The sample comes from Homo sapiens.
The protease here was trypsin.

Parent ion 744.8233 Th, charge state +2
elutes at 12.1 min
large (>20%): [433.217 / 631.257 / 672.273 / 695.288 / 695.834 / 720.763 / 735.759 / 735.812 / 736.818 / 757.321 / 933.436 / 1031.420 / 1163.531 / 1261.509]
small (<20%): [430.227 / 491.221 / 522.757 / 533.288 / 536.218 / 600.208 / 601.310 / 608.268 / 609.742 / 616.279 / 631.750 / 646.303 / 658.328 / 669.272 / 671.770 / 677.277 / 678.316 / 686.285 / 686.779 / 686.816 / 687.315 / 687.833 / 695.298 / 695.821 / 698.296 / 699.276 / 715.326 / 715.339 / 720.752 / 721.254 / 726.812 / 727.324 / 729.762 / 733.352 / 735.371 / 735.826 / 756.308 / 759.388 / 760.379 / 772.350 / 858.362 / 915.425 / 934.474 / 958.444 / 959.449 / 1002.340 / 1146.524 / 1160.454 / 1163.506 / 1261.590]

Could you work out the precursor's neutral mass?
1487.632 Da, from (m/z − 1.00728) × 2.

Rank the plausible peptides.
VQTESSTGS(+79.97)VGSNR
How sure: 0.95

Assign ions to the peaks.
433.217 y4
601.310 y6-H3PO4
631.257 y12++
646.303 y13-H3PO4++
658.328 y7-H3PO4
686.285 y13-H2O++
686.779 y13-NH3++
695.288 y13++
695.834 prec-H3PO4++
699.276 y6
715.326 b7-H2O
735.812 prec-H2O++
756.308 y7
772.350 b8-H2O
933.436 y10-H3PO4
958.444 b10-H3PO4
1031.420 y10
1160.454 y11
1163.531 y12-H3PO4
1261.509 y12

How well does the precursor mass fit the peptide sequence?
Using the theoretical m/z of 744.8199, one obtains an error of +4.5 ppm.

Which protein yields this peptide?
Protein pelota homolog (PELO, Q9BRX2), residues 47 to 60.

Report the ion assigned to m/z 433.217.
The peak at m/z 433.217 comes from y4, that is, the last 4 residues (GSNR), charge 1+.